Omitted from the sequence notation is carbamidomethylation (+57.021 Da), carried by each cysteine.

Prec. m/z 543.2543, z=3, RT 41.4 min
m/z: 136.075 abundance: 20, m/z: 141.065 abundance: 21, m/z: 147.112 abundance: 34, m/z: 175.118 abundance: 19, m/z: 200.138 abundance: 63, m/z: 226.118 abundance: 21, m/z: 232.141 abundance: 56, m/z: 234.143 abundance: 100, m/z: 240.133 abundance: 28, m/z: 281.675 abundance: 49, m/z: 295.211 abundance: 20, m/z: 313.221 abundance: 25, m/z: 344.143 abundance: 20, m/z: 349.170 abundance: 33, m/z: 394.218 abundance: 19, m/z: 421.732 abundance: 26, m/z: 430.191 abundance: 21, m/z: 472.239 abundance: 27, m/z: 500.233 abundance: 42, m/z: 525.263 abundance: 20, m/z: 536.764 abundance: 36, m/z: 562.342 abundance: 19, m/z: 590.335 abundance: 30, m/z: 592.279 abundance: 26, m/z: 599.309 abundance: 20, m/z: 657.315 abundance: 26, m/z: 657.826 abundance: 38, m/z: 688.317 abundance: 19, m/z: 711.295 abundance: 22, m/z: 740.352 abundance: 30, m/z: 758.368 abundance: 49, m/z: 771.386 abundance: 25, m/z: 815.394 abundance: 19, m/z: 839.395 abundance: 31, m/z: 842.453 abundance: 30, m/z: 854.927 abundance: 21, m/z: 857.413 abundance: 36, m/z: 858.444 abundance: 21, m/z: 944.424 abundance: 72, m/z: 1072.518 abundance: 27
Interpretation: RAPS[+79.9663]PVVS[+79.9663]PTELSK
Confidence: 85%
PTMs: phosphorylation on S4 and phosphorylation on S8
Mass error: -0.5 ppm
Share of listed intensity explained: 23%
Precursor neutral mass: 1626.741 Da
Fragment ions:
m/z: 136.075 abundance: 20 id: none, m/z: 141.065 abundance: 21 id: none, m/z: 147.112 abundance: 34 id: y1, m/z: 175.118 abundance: 19 id: none, m/z: 200.138 abundance: 63 id: none, m/z: 226.118 abundance: 21 id: none, m/z: 232.141 abundance: 56 id: none, m/z: 234.143 abundance: 100 id: y2, m/z: 240.133 abundance: 28 id: none, m/z: 281.675 abundance: 49 id: none, m/z: 295.211 abundance: 20 id: none, m/z: 313.221 abundance: 25 id: none, m/z: 344.143 abundance: 20 id: none, m/z: 349.170 abundance: 33 id: none, m/z: 394.218 abundance: 19 id: b4-H3PO4, m/z: 421.732 abundance: 26 id: y8-H3PO4 2+, m/z: 430.191 abundance: 21 id: none, m/z: 472.239 abundance: 27 id: none, m/z: 500.233 abundance: 42 id: none, m/z: 525.263 abundance: 20 id: none, m/z: 536.764 abundance: 36 id: none, m/z: 562.342 abundance: 19 id: none, m/z: 590.335 abundance: 30 id: b6-H3PO4, m/z: 592.279 abundance: 26 id: b11-H3PO4 2+, m/z: 599.309 abundance: 20 id: none, m/z: 657.315 abundance: 26 id: none, m/z: 657.826 abundance: 38 id: none, m/z: 688.317 abundance: 19 id: b6, m/z: 711.295 abundance: 22 id: none, m/z: 740.352 abundance: 30 id: none, m/z: 758.368 abundance: 49 id: none, m/z: 771.386 abundance: 25 id: none, m/z: 815.394 abundance: 19 id: none, m/z: 839.395 abundance: 31 id: none, m/z: 842.453 abundance: 30 id: y8-H3PO4, m/z: 854.927 abundance: 21 id: none, m/z: 857.413 abundance: 36 id: none, m/z: 858.444 abundance: 21 id: none, m/z: 944.424 abundance: 72 id: none, m/z: 1072.518 abundance: 27 id: none

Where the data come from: The sample originates from Mus musculus. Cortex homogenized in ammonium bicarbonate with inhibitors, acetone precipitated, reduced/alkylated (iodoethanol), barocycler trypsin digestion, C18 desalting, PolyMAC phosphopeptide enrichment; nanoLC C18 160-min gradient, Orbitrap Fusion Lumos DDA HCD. Conditions of this sample: strain: C57; material: sensorimotor cortex homogenate; treatment: alpha-synuclein preformed fibrils; time: 3 months post-injection; extract: phosphopeptide enrichment (PolyMAC). Proteins were digested with trypsin. Data were collected with HCD fragmentation on Orbitrap Fusion Lumos.